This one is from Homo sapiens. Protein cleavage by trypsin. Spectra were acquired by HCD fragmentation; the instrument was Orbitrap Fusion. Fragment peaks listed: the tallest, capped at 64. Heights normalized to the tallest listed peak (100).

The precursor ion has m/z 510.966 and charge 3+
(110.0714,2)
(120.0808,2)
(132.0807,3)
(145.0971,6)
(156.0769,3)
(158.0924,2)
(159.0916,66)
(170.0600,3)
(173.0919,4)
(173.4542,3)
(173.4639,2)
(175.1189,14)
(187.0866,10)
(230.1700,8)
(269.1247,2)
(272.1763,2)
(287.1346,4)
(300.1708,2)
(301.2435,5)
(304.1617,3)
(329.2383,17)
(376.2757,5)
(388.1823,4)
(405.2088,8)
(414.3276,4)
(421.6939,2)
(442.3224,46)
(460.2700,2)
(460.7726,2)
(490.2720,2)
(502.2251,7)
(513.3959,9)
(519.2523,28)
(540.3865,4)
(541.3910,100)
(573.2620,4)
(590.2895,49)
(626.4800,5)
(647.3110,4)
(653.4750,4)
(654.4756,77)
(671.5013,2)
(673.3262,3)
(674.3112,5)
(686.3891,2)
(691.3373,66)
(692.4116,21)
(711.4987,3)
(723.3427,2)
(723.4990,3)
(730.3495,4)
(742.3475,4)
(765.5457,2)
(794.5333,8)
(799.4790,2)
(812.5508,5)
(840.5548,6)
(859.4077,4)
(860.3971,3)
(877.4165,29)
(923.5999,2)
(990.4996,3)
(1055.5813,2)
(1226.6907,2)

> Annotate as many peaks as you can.
541.3910 = b3+, 654.4756 = b4+, 691.3373 = y6+, 159.0916 = W immonium, 590.2895 = y5+, 442.3224 = b2+, 877.4165 = y7+, 519.2523 = y4+, 329.2383 = b1+, 175.1189 = y1+, 513.3959 = a3+, 405.2088 = y3+, 230.1700 = tag ion, 502.2251 = y4-NH3+, 840.5548 = b5+, 145.0971 = internal-TA-CO, 626.4800 = a4+, 301.2435 = a1+, 674.3112 = y6-NH3+, 414.3276 = a2+, 573.2620 = y5-NH3+, 287.1346 = y2-NH3+, 859.4077 = y7-H2O+, 388.1823 = y3-NH3+, 173.0919 = internal-TA, 304.1617 = y2+, 990.4996 = y8+, 860.3971 = y7-NH3+, 673.3262 = y6-H2O+, 158.0924 = y1-NH3+, 923.5999 = b6-H2O+, 272.1763 = internal-LW-CO, 300.1708 = internal-LW

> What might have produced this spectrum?
(+229.16)-VIVLWTANTER [99%]

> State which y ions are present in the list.
y1, y2, y3, y4, y5, y6, y7 and y8.